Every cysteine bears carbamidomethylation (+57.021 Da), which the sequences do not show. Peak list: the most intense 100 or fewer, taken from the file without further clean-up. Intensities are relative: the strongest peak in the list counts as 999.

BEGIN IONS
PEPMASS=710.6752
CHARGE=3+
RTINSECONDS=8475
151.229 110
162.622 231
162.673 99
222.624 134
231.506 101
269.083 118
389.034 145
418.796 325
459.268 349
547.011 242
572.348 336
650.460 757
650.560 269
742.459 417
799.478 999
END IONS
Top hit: ENEMDENLEQVGGIIGNLR
Match confidence: possible
Ion assignments:
ion	m/z
y8	799.478
y7	742.459
y4	459.268
y5	572.348

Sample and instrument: Sample origin: Carassius carassius. Sample conditions: material: brain; extract: phosphopeptides (TiO2 enrichment). Digestion protease: trypsin. Recorded on Q Exactive.